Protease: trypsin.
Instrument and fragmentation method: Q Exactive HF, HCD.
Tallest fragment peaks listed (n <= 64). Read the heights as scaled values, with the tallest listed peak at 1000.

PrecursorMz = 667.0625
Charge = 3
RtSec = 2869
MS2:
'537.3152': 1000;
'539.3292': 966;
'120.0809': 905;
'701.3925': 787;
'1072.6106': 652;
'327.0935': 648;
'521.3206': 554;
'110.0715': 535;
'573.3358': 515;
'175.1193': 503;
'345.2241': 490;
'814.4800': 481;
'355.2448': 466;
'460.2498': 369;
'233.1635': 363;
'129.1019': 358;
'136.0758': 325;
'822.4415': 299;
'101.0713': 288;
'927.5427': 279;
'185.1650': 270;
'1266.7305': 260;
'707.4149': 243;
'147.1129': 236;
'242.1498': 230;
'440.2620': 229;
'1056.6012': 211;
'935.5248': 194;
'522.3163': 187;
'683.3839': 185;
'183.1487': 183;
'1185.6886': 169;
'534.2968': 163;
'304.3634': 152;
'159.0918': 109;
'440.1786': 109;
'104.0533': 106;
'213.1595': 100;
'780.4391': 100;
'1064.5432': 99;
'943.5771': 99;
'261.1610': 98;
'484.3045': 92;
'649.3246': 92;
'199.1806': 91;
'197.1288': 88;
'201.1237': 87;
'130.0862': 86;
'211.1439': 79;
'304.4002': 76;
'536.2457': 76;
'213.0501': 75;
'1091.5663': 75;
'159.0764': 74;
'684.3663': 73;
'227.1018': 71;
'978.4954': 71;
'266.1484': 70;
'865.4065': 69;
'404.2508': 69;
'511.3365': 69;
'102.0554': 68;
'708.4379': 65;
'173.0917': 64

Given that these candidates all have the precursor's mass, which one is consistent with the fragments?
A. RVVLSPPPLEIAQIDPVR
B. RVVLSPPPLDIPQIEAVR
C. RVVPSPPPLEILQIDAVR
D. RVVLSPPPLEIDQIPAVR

The peptide is RVVPSPPPLEILQIDAVR (C). A count of matched b and y ions gives 2 for A, 3 for B, 13 for C and 3 for D.

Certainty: almost certain
Assignments:
  101.07 imm Q
  102.06 imm E
  120.08 b2-NH3²⁺
  175.12 y1
  183.15 internal-PL-CO
  197.13 internal-VP
  211.14 internal-PL
  242.15 internal-LQ
  261.16 b5-H2O²⁺
  345.22 y3
  355.24 b3
  460.25 y4
  511.34 a5
  521.32 b5-H2O
  539.33 b5
  573.34 y5
  683.38 y6-H2O
  684.37 y6-NH3
  701.39 y6
  814.48 y7
  943.58 b9
  1056.60 y9
  1072.61 b10
  1185.69 b11
  1266.73 y11